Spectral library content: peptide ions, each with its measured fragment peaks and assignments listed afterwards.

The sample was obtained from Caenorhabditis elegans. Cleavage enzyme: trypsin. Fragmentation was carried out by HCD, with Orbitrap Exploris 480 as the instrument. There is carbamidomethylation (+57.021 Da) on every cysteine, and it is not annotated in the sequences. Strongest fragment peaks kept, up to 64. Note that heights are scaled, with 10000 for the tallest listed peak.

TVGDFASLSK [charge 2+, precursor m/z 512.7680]
(120.080, 789)[imm F] (128.107, 424) (129.102, 544)[y1-H2O] (136.075, 408) (143.081, 840)
(147.112, 231)[y1] (164.079, 171) (166.060, 283) (173.127, 10000)[a2] (175.118, 953)
(199.180, 732) (201.122, 1709)[b2] (209.139, 654) (211.143, 186) (223.153, 392)
(234.119, 182) (234.146, 405)[y2] (237.134, 818) (251.149, 1105) (256.163, 190)
(303.176, 922) (320.122, 264)[int. GDF] (322.185, 261) (347.226, 345)[y3] (348.199, 175)
(350.218, 171) (365.228, 1370) (376.196, 485) (385.199, 7197) (391.158, 155)[int. GDFA]
(393.223, 2145) (432.218, 484) (433.231, 171) (434.259, 413)[y4] (441.740, 1810)
(460.178, 191) (464.296, 480) (477.260, 819) (478.190, 226) (492.291, 881)
(495.259, 179) (502.231, 140)[b5-H2O] (503.771, 326) (505.294, 360)[y5] (533.265, 5146)
(573.265, 217)[b6-H2O] (591.272, 181)[b6] (591.784, 438) (614.322, 244) (632.332, 6479)
(647.310, 170) (652.363, 634)[y6] (656.308, 1576) (705.314, 312) (712.846, 589)
(713.358, 200) (722.370, 145) (767.397, 306)[y7] (769.391, 3691) (806.394, 234)[y8-H2O]
(823.402, 443) (824.410, 5425)[y8] (882.472, 594) (923.479, 226)[y9]
Match confidence: 99%